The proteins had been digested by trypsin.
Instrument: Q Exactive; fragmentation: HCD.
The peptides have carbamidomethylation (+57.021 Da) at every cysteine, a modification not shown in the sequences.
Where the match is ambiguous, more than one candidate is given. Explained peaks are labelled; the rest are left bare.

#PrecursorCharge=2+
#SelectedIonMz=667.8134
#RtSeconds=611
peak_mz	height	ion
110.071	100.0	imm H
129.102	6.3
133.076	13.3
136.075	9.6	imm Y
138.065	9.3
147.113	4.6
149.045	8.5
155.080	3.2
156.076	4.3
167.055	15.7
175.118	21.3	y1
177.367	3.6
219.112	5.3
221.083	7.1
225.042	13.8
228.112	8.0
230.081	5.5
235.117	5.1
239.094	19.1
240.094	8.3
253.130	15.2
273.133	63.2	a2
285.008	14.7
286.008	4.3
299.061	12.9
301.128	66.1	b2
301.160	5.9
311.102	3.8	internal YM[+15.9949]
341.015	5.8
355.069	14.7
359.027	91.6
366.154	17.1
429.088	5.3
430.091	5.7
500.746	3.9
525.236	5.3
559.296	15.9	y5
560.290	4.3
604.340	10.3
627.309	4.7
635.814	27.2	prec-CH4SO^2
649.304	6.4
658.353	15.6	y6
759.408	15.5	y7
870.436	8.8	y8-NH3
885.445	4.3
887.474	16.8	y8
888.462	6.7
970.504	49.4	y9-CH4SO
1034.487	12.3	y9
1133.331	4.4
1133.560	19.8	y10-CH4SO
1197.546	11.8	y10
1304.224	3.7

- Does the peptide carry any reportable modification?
  Yes, it is modified: oxidation on M3.

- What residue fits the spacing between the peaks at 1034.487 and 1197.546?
  A residue mass of 163.063, that of tyrosine (Y), matches the observed gap of 163.059.

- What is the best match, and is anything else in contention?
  {"HYM[+15.9949]QTVGQQAR": "very high, 99%"}

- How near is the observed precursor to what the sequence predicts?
  Calculated m/z 667.8171 implies an error of -5.6 ppm.

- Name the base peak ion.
  Identity of m/z 110.071: imm H - the immonium ion of histidine.

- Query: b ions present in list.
  b2.